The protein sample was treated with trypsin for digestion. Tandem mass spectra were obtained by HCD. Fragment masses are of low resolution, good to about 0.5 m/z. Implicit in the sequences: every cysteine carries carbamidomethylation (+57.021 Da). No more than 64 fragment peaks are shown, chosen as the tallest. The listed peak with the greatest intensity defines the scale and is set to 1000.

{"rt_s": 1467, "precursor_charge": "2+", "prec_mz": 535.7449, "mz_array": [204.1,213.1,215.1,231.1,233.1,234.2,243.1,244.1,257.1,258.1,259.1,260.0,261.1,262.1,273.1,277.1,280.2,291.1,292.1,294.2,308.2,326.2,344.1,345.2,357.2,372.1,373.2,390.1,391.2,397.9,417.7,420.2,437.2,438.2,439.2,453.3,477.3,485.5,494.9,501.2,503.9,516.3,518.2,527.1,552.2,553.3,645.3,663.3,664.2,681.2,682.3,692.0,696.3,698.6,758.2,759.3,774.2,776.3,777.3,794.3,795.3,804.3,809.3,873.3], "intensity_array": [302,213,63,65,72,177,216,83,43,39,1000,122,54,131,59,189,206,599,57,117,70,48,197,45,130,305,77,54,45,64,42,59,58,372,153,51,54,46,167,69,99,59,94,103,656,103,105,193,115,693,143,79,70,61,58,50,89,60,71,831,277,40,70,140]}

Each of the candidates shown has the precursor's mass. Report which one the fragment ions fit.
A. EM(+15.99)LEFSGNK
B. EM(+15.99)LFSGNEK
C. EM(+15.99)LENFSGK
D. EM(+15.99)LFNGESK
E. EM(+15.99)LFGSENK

C. Count of matched b and y ions: 7 for A, 6 for B, 9 for C, 7 for D and 7 for E.

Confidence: 99%
Ions assigned: y2 +GK (204.1), y3 +S (291.1), y4 +F (438.2), y5 +N (552.2), y6 +E (681.2), y7 +L (794.3), b2 +EM(+15.99) (277.1), b3 +L (390.1), y3-H2O (273.1), y4-H2O (420.2), y6-H2O (663.3), y7-H2O (776.3), y7-NH3 (777.3), b2-H2O (259.1), b3-H2O (372.1), b4-H2O (501.2), b3-H2O iso1 (373.2), y4 iso1 (439.2), y5 iso1 (553.3), y6 iso1 (682.3), y7 iso1 (795.3)